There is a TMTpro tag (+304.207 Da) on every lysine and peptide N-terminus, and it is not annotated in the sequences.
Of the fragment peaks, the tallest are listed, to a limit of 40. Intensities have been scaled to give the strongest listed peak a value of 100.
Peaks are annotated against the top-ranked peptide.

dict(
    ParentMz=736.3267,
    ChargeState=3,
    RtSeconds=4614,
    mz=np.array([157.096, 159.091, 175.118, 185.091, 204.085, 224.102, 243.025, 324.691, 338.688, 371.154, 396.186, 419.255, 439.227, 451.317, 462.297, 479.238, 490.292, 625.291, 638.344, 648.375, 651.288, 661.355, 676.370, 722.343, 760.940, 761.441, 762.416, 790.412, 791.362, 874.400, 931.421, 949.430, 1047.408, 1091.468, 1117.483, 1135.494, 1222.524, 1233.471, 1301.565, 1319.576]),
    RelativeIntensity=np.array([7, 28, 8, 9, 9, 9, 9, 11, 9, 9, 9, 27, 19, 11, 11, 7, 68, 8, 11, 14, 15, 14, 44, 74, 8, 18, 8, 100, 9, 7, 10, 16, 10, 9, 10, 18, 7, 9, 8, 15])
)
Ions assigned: int. PS-CO (157.096) | imm(W) (159.091) | y1 (175.118) | int. PS (185.091) | int. PSGE (371.154) | y7-H3PO4++ (396.186) | b1 (419.255) | y3 (439.227) | a2 (462.297) | b2 (490.292) | y5 (625.291) | a3 (648.375) | b3 (676.370) | y6 (722.343) | a4 (762.416) | b4 (790.412) | y7-H3PO4 (791.362) | y9-H3PO4 (949.430) | y9 (1047.408) | y11-H3PO4 (1135.494) | y12-H3PO4 (1222.524) | y11 (1233.471) | y13-H3PO4 (1319.576)
Interpretation: NAWNPSGEGTS[+79.9663]PGETYR (confidence 98%)
Theoretical neutral mass: 2205.9653 Da
Precursor error: -3.2 ppm
Bonds covered: 10 of 16
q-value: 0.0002

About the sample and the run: Proteins were cut into peptides with trypsin. Ion dissociation was performed by HCD.